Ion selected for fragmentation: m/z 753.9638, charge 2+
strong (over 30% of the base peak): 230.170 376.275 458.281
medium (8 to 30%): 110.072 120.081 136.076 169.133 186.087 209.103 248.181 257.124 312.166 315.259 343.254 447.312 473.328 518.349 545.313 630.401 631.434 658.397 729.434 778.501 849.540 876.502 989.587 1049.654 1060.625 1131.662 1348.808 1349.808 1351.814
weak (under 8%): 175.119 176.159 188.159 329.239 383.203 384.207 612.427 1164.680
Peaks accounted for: 376.275 (y1), 447.312 (y2), 518.349 (y3), 631.434 (y4), 778.501 (y5), 849.540 (y6), 1049.654 (y8), 1164.680 (y9), 343.254 (b1), 458.281 (b2), 545.313 (b3), 658.397 (b4), 729.434 (b5), 876.502 (b6), 989.587 (b7), 1060.625 (b8), 1131.662 (b9), 315.259 (a1), 630.401 (a4), 120.081 (Imm-F), 230.170 (tag ion)
Possible sequences:
1. [TMT6plex]-LDSLAFLAAK[TMT6plex]: near certain
Modifications: a TMT 6/10/11-plex tag on the N-terminus and a TMT 6/10/11-plex tag on K10; Precursor error: -6.1 ppm; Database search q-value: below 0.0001; Protein match: Nebulin-related-anchoring protein (NRAP, A0A3Q2HEC4); Protein positions: 797-806; Protein's organism: Equus caballus

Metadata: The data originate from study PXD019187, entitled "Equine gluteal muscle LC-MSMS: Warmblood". Sample origin: Equus caballus. The sample: strain: Warmblood; material: gluteus medius muscle; mixed groups: myofibrillar myopathy and control horses in one TMT10 set; extract: RIPA buffer protein extract, tryptic peptides. Proteins were proteolysed with trypsin. The spectra were recorded on Q Exactive HF.